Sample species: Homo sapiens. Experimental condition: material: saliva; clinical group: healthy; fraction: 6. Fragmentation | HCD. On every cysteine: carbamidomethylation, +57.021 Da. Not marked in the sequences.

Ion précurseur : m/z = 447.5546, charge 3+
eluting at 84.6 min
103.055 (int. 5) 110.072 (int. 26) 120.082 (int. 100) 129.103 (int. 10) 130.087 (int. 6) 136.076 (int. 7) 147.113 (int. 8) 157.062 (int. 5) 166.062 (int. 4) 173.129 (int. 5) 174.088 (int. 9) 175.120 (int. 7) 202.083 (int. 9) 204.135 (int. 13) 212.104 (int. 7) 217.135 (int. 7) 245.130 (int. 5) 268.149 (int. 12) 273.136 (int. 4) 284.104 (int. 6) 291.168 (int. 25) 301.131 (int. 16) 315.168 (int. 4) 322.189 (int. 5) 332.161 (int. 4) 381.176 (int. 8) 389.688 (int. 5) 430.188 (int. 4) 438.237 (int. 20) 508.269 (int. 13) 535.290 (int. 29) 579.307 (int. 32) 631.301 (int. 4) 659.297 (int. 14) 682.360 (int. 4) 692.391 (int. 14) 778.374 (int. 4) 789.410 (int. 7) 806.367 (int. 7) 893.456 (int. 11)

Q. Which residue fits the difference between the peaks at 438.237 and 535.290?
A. gap=97.053; residue=proline (P); residue mass=97.053

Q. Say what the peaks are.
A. y1 +K at 147.113; y2 +G at 204.135; y3 +S at 291.168; y4 +F at 438.237; y5 +P at 535.290; y5++ at 268.149; y6 +F at 682.360; y8 +PN at 893.456; b5 at 659.297; b6 +F at 806.367; y1-H2O at 129.103; y1-NH3 at 130.087; b3-H2O at 430.188; a5 at 631.301; a6 at 778.374; internal PN at 212.104; internal FP-CO at 217.135; internal FP at 245.130; internal YH-CO at 273.136; internal YH at 301.131; internal PFS at 332.161; Imm-H at 110.072; Imm-F at 120.082; Imm-Y at 136.076

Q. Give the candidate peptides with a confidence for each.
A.
#1 FYHPNFPFSGK, probability 99%

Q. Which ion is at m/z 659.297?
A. The peak at m/z 659.297 is the ion b5, which here means the first 5 residues (FYHPN), charge 1+.

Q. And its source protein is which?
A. Alpha-2-macroglobulin-like protein 1 (A2ML1, A8K2U0), residues 350 to 360.

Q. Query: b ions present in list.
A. b5 and b6.

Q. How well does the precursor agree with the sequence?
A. The m/z calculates to 447.5523, so the error is +5.2 ppm.